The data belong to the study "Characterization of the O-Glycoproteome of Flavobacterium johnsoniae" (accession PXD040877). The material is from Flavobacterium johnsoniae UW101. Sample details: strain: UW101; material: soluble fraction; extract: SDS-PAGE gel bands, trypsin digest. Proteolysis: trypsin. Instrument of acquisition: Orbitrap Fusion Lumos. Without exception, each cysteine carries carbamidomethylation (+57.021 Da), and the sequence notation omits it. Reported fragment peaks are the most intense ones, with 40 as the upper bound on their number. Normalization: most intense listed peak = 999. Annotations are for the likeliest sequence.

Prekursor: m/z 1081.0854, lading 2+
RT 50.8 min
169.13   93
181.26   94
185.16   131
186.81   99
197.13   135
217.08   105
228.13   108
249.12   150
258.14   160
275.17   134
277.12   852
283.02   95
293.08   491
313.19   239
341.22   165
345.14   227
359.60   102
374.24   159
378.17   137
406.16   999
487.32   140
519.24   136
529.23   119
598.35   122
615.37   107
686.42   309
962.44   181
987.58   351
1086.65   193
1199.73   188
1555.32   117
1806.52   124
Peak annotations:
- y2+, 275.17
- y3+, 374.24
- y4+, 487.32
- y5+, 615.37
- y6+, 686.42
- y9+, 987.58
- y10+, 1086.65
- y11+, 1199.73
- b2+, 277.12
- b3+, 406.16
- b4+, 519.24
- b8+, 962.44
- y2-NH3+, 258.14
- y5-NH3+, 598.35
- a2+, 249.12
- a3+, 378.17
- internal-SE, 217.08
- internal-QV, 228.13
- internal-M[Dioxidation]E, 293.08
- internal-LAQ, 313.19
- internal-QVL, 341.22
- internal-SEQ, 345.14
What it could be: {"IM[Dioxidation]EISEQVLVSTLAQLVQK": "probable, 90%"}
PTMs: dioxidation on M2; Elemental formula: C94H165N23O32S; Calculated monoisotopic mass: 2160.1712 Da; Error: -6.9 ppm; Source protein: DNA primase (dnaG, A5FIZ9); Neutral mass: 2160.156 Da